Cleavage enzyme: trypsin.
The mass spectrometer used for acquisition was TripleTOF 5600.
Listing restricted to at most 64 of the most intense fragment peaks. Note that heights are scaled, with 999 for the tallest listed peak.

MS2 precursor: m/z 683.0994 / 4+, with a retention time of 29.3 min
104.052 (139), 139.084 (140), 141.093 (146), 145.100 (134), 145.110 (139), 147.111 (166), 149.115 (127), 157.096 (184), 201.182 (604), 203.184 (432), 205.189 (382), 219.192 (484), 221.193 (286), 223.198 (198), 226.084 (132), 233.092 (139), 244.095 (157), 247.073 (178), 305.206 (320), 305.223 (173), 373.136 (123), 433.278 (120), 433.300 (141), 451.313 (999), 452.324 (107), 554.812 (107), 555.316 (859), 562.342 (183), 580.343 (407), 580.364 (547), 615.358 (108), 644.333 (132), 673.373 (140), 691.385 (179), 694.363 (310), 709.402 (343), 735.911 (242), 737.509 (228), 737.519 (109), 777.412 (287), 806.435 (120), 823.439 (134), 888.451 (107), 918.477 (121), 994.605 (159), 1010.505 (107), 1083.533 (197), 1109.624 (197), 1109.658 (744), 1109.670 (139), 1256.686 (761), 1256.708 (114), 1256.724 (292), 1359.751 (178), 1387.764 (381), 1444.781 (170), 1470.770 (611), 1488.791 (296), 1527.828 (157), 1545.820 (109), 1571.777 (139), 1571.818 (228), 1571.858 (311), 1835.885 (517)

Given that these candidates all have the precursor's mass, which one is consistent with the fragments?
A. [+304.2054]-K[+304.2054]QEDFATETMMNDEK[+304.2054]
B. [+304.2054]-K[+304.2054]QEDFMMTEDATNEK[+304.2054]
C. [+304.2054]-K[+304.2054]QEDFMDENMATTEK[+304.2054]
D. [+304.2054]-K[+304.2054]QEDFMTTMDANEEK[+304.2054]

Final answer: D, [+304.2054]-K[+304.2054]QEDFMTTMDANEEK[+304.2054]. The counts of b and y ions that match are 7 for A, 8 for B, 8 for C and 13 for D.

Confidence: 0.99
Fragment matches: y1+ 451.313; b4++ 555.316; b4+ 1109.658; b7-H2O+ 1470.770; y2+ 580.364; b10+ 1835.885; b6+ 1387.764; y3+ 709.402; b7+ 1488.791; b7-H2O++ 735.911; b1+ 737.509; b8-H2O+ 1571.818; y2-H2O+ 562.342; y3-H2O+ 691.385; internal MD 247.073; a6+ 1359.751; b3+ 994.605; imm(M) 104.052; y4+ 823.439; internal QED 373.136; b10++ 918.477; y4-NH3+ 806.435; b5+ 1256.708